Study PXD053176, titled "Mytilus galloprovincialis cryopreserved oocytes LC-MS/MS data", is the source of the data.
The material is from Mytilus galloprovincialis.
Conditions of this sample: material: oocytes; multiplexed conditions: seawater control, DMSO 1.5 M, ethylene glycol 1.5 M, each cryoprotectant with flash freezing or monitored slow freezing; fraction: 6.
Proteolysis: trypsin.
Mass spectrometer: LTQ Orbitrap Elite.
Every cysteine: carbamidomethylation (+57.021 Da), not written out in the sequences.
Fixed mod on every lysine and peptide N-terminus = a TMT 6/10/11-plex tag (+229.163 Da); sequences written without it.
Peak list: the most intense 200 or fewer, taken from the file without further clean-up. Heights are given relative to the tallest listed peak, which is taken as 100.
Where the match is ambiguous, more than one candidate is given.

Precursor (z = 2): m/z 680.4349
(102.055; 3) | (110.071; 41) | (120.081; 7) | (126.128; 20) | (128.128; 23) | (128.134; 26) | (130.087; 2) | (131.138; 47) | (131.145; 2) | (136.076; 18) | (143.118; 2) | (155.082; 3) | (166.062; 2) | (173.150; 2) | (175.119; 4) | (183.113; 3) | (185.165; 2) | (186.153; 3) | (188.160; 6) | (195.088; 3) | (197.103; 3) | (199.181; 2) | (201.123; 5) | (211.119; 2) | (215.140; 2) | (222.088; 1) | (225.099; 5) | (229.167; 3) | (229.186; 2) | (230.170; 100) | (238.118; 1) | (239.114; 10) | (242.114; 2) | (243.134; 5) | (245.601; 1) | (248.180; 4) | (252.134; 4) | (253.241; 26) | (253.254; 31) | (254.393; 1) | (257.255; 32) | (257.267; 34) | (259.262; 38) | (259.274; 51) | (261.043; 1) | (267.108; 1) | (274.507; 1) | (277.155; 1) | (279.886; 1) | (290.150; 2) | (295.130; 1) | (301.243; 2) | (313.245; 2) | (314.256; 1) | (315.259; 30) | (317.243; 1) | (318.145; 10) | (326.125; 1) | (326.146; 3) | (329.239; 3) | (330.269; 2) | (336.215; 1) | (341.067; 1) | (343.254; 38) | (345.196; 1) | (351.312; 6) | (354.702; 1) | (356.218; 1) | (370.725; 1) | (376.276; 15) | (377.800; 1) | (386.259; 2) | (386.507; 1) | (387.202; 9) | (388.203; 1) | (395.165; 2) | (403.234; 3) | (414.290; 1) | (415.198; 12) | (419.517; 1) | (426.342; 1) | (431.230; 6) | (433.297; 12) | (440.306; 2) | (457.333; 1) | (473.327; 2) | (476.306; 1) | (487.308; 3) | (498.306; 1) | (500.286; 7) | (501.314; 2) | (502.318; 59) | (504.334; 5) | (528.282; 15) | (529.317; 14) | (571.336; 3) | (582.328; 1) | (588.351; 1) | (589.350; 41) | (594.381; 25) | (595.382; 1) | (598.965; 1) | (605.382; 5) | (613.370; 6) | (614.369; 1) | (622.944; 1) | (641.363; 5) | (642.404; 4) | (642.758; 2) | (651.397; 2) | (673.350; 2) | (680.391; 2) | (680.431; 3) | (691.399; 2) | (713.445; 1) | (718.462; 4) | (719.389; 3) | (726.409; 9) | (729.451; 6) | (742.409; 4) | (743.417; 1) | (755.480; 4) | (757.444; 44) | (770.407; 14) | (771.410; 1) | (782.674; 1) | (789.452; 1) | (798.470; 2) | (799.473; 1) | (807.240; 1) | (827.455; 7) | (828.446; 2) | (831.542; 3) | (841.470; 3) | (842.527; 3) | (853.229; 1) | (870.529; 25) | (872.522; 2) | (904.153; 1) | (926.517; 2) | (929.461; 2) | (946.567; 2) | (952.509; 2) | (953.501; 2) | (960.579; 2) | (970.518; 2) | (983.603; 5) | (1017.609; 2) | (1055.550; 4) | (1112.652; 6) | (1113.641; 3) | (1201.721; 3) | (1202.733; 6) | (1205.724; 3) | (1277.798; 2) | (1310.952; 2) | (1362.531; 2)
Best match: IADILTQK
Reliability: 0.90
PTMs: only the fixed ones
Formula: C56[13C]8H112N12[15N]2O17
Monoisotopic mass: 1358.8539 Da
Precursor error: +1.0 ppm
Matched intensity: 30%
Bonds covered: 7 of 7
Protein's organism: Mytilus galloprovincialis
Measured neutral mass: 1358.855 Da
Residues whose order the peaks leave open: none
Peak labels:
- 376.276: y1
- 504.334: y2
- 605.382: y3
- 718.462: y4
- 831.542: y5
- 946.567: y6
- 1017.609: y7
- 343.254: b1
- 414.290: b2
- 529.317: b3
- 642.404: b4
- 755.480: b5
- 487.308: y2-NH3
- 588.351: y3-NH3
- 315.259: a1
- 501.314: a3
- 680.431: precursor++
- 230.170: whole tag
- 126.128: reporter
- 128.128: reporter
- 128.134: reporter
- 131.138: reporter
- 131.145: reporter